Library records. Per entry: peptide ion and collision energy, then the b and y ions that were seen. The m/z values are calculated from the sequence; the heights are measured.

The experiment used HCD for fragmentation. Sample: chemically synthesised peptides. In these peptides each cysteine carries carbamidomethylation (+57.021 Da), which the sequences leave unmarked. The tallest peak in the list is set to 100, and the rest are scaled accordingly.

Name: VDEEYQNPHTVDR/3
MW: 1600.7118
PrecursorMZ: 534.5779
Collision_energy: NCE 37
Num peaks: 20
175.119 29 y1
215.103 29 b2
290.146 7 y2
314.164 15 y5 2+
344.145 5 b3
362.690 16 y6 2+
389.214 10 y3
419.712 5 y7 2+
483.741 4 y8 2+
490.262 30 y4
565.273 8 y9 2+
627.321 16 y5
629.794 3 y10 2+
694.315 2 y11 2+
724.374 100 y6
751.829 2 y12 2+
838.417 39 y7
966.475 17 y8
1129.538 10 y9
1258.581 3 y10

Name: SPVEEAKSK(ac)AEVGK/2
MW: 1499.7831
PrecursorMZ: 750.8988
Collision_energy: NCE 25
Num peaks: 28
147.113 7 y1
185.092 13 b2
204.134 100 y2
284.160 46 b3
303.203 78 y3
413.203 46 b4
432.245 27 y4
503.282 30 y5
542.246 54 b5
599.801 14 b11 2+
609.322 52 y11 2+
613.283 52 b6
649.335 28 b12 2+
658.856 80 y12 2+
677.846 13 b13 2+
707.383 69 y13 2+
741.378 49 b7
760.420 95 y7
888.515 51 y8
959.552 82 y9
998.515 12 b9
1069.552 36 b10
1088.595 54 y10
1198.595 85 b11
1217.637 74 y11
1297.663 63 b12
1316.706 13 y12
1354.685 23 b13

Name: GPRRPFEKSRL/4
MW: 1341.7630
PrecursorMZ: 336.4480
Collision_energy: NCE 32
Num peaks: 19
132.102 2 y1
155.081 2 b2
188.121 1 y3 2+
234.146 9 b4 2+
282.672 7 b5 2+
288.203 12 y2
311.183 3 b3
356.206 34 b6 2+
375.235 100 y3
404.563 6 b10 3+
420.727 25 b7 2+
438.751 1 y7 2+
467.284 2 b4
484.775 6 b8 2+
503.330 16 y4
564.336 2 b5
632.373 4 y5
711.405 1 b6
779.441 3 y6

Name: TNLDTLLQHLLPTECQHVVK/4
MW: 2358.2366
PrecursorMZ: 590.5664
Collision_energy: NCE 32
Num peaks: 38
147.113 20 y1
173.128 3 y3 2+
216.098 100 b2
246.181 17 y2
329.182 8 b3
345.250 9 y3
366.518 2 y9 3+
385.703 4 y6 2+
450.224 2 y7 2+
482.309 13 y4
487.594 3 y12 3+
500.748 4 y8 2+
530.280 2 y13 3+
549.274 97 y9 2+
567.975 9 y14 3+
605.670 7 y15 3+
605.816 13 y10 2+
610.367 9 y5
639.352 19 y16 3+
658.341 4 b6
662.358 3 y11 2+
677.695 9 y17 3+
705.362 2 b18 3+
715.389 8 y18 3+
730.888 25 y12 2+
770.398 20 y6
794.917 6 y13 2+
795.430 6 b14 2+
851.459 21 y14 2+
899.440 19 y7
908.001 14 y15 2+
958.525 13 y16 2+
1000.488 18 y8
1016.038 17 y17 2+
1097.541 86 y9
1210.625 13 y10
1323.709 6 y11
1460.768 3 y12

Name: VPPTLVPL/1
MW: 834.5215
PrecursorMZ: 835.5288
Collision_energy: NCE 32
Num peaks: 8
197.128 11 b2
229.155 7 y2
294.181 6 b3
328.223 3 y3
395.229 6 b4
508.313 100 b5
607.381 79 b6
736.460 11 y7

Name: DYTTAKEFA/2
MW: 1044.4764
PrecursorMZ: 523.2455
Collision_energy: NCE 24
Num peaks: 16
237.123 15 y2
279.098 53 b2
380.145 22 b3
384.200 11 y7 2+
405.187 2 b7 2+
465.732 3 y8 2+
478.722 4 b8 2+
481.193 1 b4
494.261 12 y4
552.230 3 b5
565.298 27 y5
666.346 51 y6
680.325 2 b6
767.393 100 y7
809.368 26 b7
956.436 13 b8